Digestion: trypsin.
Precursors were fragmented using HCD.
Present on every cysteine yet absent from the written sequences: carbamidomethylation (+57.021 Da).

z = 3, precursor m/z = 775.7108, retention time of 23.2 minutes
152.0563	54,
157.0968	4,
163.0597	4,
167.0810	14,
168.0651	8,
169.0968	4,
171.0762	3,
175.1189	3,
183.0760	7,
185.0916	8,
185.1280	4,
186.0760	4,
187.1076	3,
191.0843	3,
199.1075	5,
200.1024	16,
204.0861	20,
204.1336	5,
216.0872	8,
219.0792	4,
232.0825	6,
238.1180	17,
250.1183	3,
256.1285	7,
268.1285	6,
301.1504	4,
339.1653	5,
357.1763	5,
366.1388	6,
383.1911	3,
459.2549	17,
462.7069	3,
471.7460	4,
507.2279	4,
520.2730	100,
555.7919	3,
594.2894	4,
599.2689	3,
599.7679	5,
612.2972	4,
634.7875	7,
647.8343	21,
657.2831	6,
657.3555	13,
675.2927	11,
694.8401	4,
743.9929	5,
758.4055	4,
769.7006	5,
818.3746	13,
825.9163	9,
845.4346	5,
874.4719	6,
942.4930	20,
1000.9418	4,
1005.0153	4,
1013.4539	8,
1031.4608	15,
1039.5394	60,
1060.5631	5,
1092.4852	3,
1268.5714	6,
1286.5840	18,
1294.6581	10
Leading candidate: AQTSTDAPTSAPSAPPSTPTPSAGK (99%)
PTMs: none; Calculated mass: 2324.1132 Da; Bonds covered: 12 of 24
Annotated peaks:
152.0563	54 = n/a,
157.0968	4 = internal PS-28,
163.0597	4 = n/a,
167.0810	14 = internal PS-18,
168.0651	8 = n/a,
169.0968	4 = internal AP,
171.0762	3 = n/a,
175.1189	3 = n/a,
183.0760	7 = b2-17,
185.0916	8 = internal PS,
185.1280	4 = n/a,
186.0760	4 = n/a,
187.1076	3 = y2-17,
191.0843	3 = n/a,
199.1075	5 = internal PT,
200.1024	16 = b2,
204.0861	20 = n/a,
204.1336	5 = y2,
216.0872	8 = n/a,
219.0792	4 = n/a,
232.0825	6 = n/a,
238.1180	17 = internal SAP-18,
250.1183	3 = n/a,
256.1285	7 = internal SAP,
268.1285	6 = n/a,
301.1504	4 = b3,
339.1653	5 = n/a,
357.1763	5 = internal APTS,
366.1388	6 = n/a,
383.1911	3 = internal PPST,
459.2549	17 = y5,
462.7069	3 = n/a,
471.7460	4 = y10^2+,
507.2279	4 = n/a,
520.2730	100 = y11^2+,
555.7919	3 = y12^2+,
594.2894	4 = n/a,
599.2689	3 = n/a,
599.7679	5 = n/a,
612.2972	4 = n/a,
634.7875	7 = n/a,
647.8343	21 = y14^2+,
657.2831	6 = b7-18,
657.3555	13 = y7,
675.2927	11 = b7,
694.8401	4 = n/a,
743.9929	5 = n/a,
758.4055	4 = y8,
769.7006	5 = precursor-18^3+,
818.3746	13 = n/a,
825.9163	9 = y18^2+,
845.4346	5 = y9,
874.4719	6 = n/a,
942.4930	20 = y10,
1000.9418	4 = n/a,
1005.0153	4 = n/a,
1013.4539	8 = b11-18,
1031.4608	15 = b11,
1039.5394	60 = y11,
1060.5631	5 = n/a,
1092.4852	3 = n/a,
1268.5714	6 = b14-18,
1286.5840	18 = b14,
1294.6581	10 = y14